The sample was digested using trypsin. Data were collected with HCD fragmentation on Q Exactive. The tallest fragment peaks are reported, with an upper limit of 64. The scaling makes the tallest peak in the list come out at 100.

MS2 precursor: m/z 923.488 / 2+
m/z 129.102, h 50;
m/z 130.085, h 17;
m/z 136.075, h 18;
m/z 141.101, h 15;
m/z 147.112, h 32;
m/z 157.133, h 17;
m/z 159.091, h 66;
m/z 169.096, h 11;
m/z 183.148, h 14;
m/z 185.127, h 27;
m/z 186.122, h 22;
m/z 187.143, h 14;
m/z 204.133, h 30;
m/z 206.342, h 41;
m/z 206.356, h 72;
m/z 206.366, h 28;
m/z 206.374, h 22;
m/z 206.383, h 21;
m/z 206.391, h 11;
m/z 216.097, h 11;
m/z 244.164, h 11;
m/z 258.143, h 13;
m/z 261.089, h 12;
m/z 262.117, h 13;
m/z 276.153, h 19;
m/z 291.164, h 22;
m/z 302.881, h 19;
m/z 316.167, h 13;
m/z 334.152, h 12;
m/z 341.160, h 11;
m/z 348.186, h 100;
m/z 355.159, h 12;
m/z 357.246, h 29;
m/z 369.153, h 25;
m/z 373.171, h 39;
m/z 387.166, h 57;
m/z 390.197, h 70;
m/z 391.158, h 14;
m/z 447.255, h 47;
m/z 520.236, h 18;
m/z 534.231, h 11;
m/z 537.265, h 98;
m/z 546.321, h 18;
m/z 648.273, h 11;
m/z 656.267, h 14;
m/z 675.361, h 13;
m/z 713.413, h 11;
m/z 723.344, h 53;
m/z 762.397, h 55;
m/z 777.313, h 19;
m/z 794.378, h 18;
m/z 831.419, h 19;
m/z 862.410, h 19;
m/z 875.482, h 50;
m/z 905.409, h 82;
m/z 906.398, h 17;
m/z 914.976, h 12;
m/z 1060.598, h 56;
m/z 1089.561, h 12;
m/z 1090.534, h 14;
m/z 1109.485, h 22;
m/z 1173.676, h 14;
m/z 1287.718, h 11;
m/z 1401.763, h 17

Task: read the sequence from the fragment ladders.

The precursor m/z of 923.488 at charge 2+ translates to a neutral mass of 1844.961 Da.

y ladder, read from the C-terminal end, beginning with water plus a proton (19.018):
y1 147.112: +128.094 = K
y2 204.133: +57.021 = G
y3 291.164: +87.031 = S
y4 348.186: +57.022 = G
y5 447.255: +99.069 = V
y6 546.321: +99.066 = V
y7 675.361: +129.040 = E
y8 762.397: +87.036 = S
y9 875.482: +113.085 = L/I
y10 1060.598: +185.116 = K(+57.02)
y11 1173.676: +113.078 = L/I
y12 1287.718: +114.042 = N
y13 1401.763: +114.045 = N
Gap from the last y ion to MH+: 444.21 = an open gap

Here is the b series, read from the N-terminus and starting from a proton (1.007):
b2 185.127: +184.120 = a gap that may be A + L/I (this step gives no order)
b3 316.167: +131.040 = M

Joining the ladders at b 316.167 and y 1401.763: 129.05 = E

Combined: <gap 184.120>MENNLK(cam)LSEVVGSGK. These steps give only the mass of each gap. Any L could be I.

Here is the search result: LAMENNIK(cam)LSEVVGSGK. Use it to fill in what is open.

The gap of 184.120 is LA, calculated 184.121.
The peptide's calculated mass is 1844.967 Da.

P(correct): 90%
Ions assigned: y4 (348.186) | y10 (1060.598) | y8 (762.397) | y9 (875.482) | y1-H2O (129.102) | y5 (447.255) | y1 (147.112) | y2 (204.133) | b2 (185.127) | y3 (291.164) | y2-H2O (186.122) | y15²⁺ (831.419) | y6 (546.321) | y1-NH3 (130.085) | y13 (1401.763) | a2 (157.133) | b6-NH3 (656.267) | y11 (1173.676) | y7 (675.361) | b3 (316.167) | precursor-NH3²⁺ (914.976) | y12 (1287.718)